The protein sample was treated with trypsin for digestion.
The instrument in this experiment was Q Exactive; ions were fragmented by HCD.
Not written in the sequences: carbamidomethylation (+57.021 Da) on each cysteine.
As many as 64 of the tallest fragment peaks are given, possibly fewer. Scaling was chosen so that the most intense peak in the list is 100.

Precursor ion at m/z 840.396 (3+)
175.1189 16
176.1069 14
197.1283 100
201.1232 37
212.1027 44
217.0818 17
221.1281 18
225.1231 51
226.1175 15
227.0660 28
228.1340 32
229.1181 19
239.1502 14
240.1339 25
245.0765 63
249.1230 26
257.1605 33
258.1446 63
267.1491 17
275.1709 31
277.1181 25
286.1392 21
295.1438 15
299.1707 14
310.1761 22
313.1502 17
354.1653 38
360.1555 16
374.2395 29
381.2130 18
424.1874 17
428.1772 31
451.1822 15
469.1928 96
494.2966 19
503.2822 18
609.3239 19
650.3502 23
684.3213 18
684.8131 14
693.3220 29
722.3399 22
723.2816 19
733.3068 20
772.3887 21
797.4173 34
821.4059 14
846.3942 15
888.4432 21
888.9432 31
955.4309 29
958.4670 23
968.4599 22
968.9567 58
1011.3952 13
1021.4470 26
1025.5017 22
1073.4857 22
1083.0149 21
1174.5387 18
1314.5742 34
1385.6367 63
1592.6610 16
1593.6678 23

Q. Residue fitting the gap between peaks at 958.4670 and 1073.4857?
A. Here the gap is 115.0187, a match for aspartate (D) with its residue mass of 115.0269.

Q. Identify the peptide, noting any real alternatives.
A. FTSEEEINALPNTDWYDLAYK - 99%

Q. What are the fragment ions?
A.
221.1281 a_2
249.1230 b_2
299.1707 internal INA
310.1761 y_2
313.1502 internal PNT
381.2130 y_3
428.1772 internal PNTD
494.2966 y_4
609.3239 y_5
684.3213 y_11-H2O++
684.8131 y_11-NH3++
693.3220 y_11++
723.2816 b_6
772.3887 y_6
958.4670 y_7
1021.4470 b_9
1073.4857 y_8
1174.5387 y_9
1385.6367 y_11

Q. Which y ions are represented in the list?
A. y2, y3, y4, y5, y6, y7, y8, y9 and y11.

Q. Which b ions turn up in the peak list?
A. b2, b6 and b9.

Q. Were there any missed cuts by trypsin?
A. Missed cleavages: none.